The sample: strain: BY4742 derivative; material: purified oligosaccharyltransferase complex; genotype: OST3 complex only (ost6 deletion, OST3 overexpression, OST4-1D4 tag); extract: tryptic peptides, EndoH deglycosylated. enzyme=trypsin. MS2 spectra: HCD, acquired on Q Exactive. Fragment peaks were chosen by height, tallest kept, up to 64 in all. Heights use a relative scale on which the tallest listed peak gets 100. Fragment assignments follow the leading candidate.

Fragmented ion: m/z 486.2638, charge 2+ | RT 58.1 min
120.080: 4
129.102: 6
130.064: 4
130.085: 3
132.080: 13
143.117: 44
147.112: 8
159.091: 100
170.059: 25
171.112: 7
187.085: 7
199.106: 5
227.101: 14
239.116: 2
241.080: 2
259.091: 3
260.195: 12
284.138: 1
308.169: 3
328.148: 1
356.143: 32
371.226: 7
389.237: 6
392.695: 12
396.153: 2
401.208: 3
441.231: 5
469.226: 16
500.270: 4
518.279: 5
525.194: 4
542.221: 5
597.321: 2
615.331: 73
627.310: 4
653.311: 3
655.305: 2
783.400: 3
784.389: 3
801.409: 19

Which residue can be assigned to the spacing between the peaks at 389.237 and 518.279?
With a residue mass of 129.043, glutamate (E) matches the gap of 129.042.

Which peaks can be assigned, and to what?
147.112 -> y_1 +K | 260.195 -> y_2 +I | 389.237 -> y_3 +E | 518.279 -> y_4 +E | 615.331 -> y_5 +P | 308.169 -> y_5^2 | 801.409 -> y_6 +W | 401.208 -> y_6^2 | 171.112 -> b_2 +GI | 129.102 -> y_1-18 | 130.085 -> y_1-17 | 371.226 -> y_3-18 | 500.270 -> y_4-18 | 597.321 -> y_5-18 | 783.400 -> y_6-18 | 784.389 -> y_6-17 | 392.695 -> y_6-17^2 | 143.117 -> a_2 | 199.106 -> int(PE-28) | 227.101 -> int(PE) | 241.080 -> int(EE-18) | 259.091 -> int(EE) | 284.138 -> int(WP) | 356.143 -> int(PEE) | 469.226 -> int(PEEI) | 542.221 -> int(WPEE) | 159.091 -> W immonium

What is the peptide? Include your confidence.
1. GIWPEEIK [very high]

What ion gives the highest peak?
m/z: 159.091 | Ion: W immonium | Description: the immonium ion of tryptophan

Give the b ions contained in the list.
b2.